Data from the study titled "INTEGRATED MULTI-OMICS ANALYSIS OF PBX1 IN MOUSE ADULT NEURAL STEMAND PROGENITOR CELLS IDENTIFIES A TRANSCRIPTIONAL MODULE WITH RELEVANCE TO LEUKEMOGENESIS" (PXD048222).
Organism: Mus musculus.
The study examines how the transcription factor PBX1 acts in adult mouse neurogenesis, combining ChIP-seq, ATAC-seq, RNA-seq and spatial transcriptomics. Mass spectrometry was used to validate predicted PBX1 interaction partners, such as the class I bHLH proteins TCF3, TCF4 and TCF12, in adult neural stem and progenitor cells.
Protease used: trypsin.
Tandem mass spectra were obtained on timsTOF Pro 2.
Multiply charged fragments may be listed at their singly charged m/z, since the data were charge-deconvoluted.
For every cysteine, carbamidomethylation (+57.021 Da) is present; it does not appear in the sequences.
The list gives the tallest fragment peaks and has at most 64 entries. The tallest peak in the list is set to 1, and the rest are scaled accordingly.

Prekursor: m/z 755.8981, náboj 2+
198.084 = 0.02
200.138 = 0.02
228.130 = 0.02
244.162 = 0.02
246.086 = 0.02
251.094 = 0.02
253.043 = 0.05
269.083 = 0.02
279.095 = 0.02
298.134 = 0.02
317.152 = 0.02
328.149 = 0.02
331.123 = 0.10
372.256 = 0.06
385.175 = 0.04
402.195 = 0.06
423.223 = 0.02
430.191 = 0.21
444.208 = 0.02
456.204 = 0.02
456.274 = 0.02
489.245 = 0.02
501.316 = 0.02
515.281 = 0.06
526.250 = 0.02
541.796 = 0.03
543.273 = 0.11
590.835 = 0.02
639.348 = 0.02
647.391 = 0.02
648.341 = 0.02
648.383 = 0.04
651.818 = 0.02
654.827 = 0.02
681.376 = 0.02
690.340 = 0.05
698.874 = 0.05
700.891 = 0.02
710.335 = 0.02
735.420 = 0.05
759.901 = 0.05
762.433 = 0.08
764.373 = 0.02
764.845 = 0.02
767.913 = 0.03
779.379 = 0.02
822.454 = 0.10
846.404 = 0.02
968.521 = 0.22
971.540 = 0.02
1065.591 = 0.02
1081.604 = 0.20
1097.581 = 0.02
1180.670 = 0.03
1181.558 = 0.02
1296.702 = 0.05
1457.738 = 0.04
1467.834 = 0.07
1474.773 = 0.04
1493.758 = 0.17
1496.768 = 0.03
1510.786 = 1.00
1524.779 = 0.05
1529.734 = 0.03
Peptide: NTDVLFSSFQKPK
Match probability: 0.99
Lower-ranked matches: none
Mods: none | Elemental formula: C69H107N17O21 | Monoisotopic mass: 1509.7827 Da | Precursor mass error: -0.7 ppm | Bonds covered: 9 of 12 | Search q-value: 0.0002 | Protein's organism: Mus musculus | Measured neutral mass: 1509.782 Da | Order not fixed by the main ion series: F9-Q10, P12-K13
Labelled peaks:
| m/z | ion |
|---|---|
| 244.162 | y2 |
| 372.256 | y3 |
| 647.391 | y5 |
| 968.521 | y8 |
| 1081.604 | y9 |
| 1180.670 | y10 |
| 590.835 | y10(2+) |
| 648.341 | y11(2+) |
| 698.874 | y12(2+) |
| 331.123 | b3 |
| 430.191 | b4 |
| 543.273 | b5 |
| 690.340 | b6 |
| 639.348 | y11-H2O(2+) |
| 198.084 | b2-H2O |
| 526.250 | b5-NH3 |
| 846.404 | b8-H2O |
| 402.195 | a4 |
| 515.281 | a5 |
| 1510.786 | precursor |